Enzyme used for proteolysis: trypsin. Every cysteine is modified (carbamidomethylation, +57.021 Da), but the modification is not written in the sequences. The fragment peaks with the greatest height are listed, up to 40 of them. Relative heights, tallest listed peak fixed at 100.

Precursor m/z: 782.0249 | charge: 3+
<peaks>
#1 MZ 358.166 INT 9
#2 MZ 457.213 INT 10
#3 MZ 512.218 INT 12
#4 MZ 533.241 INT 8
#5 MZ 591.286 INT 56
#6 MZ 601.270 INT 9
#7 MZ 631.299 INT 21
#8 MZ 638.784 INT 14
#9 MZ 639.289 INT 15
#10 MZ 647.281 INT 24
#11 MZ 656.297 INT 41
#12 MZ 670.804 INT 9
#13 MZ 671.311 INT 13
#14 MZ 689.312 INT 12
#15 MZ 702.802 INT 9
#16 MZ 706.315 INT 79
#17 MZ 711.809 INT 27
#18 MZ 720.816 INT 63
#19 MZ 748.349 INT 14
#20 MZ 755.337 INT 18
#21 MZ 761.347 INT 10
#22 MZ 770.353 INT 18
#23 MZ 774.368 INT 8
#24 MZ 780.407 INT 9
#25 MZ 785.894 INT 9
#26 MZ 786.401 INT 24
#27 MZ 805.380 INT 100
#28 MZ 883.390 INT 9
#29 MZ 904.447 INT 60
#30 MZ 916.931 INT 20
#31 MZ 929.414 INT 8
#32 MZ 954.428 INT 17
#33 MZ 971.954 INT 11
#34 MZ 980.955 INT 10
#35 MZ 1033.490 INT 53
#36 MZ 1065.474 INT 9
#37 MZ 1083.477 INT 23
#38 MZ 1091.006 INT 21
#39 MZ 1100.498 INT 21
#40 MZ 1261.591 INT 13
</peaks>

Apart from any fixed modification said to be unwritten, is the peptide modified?
Modified: yes (succinylation on K10).

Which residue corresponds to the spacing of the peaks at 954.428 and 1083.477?
That is a gap of 129.049, so it matches glutamate (E) (residue mass 129.043).

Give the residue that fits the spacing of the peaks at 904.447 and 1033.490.
Gap 129.043: glutamate (E), residue mass 129.043.

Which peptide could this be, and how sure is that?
{"YGYQKDQAEK(+100.02)EVVDWETR": 0.90}

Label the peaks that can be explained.
512.218 (b(4)) | 533.241 (b(9)-H2O++) | 591.286 (y(4)) | 631.299 (y(9)++) | 647.281 (b(10)-H2O++) | 656.297 (b(10)++) | 706.315 (y(5)) | 711.809 (b(11)-H2O++) | 720.816 (b(11)++) | 755.337 (b(6)) | 761.347 (b(12)-H2O++) | 770.353 (b(12)++) | 805.380 (y(6)) | 883.390 (b(7)) | 904.447 (y(7)) | 916.931 (y(14)++) | 954.428 (b(8)) | 971.954 (y(15)-H2O++) | 980.955 (y(15)++) | 1033.490 (y(8)) | 1065.474 (b(9)-H2O) | 1083.477 (b(9)) | 1091.006 (y(17)++) | 1261.591 (y(9))

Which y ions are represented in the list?
y4, y5, y6, y7, y8, y9, y14, y15 and y17.